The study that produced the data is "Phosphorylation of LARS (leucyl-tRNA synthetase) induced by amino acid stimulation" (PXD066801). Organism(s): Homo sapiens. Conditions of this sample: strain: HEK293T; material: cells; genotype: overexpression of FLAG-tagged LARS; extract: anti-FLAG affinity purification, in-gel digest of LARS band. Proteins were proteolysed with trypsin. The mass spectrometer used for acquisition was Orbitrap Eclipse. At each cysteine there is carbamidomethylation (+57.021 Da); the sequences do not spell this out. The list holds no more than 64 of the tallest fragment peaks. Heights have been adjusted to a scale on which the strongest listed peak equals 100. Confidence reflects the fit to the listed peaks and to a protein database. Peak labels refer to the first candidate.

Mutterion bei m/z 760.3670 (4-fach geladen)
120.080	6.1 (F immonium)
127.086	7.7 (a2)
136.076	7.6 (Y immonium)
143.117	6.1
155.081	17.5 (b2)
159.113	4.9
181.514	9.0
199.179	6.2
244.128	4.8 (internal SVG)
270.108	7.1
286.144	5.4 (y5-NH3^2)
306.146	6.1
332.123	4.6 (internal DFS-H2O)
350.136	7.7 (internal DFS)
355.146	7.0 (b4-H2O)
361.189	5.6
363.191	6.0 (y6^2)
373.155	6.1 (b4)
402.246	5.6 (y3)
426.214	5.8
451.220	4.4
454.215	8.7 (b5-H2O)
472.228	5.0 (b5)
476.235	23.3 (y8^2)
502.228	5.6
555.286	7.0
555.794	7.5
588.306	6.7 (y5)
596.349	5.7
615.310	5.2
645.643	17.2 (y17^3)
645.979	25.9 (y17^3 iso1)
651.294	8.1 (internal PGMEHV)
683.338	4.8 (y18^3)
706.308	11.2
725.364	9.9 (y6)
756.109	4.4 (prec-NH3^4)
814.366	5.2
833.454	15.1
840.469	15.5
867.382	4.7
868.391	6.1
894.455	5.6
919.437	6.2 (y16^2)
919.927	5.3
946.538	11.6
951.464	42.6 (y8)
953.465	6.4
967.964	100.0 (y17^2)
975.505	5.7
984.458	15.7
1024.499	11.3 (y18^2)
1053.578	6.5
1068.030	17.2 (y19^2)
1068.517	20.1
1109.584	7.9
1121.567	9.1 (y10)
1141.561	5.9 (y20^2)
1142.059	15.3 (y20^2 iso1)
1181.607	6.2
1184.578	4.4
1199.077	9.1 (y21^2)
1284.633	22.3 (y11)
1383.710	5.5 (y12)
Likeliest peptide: GPMSVGLDFSLPGMEHVYGIPEHADNLR
Confidence in the match: 99%
Modified residues: none; Elemental formula: C134H204N36O41S2; Calculated mass: 3037.4426 Da; Intensity explained: 65%; Bond coverage: 16 of 27; Specificity: one end was not made by the enzyme; Residues the ladder does not order: G1-P2, M3-S4, G6-L7, G13-H16, G19-I20, P21-E22, A24-D25, N26-R28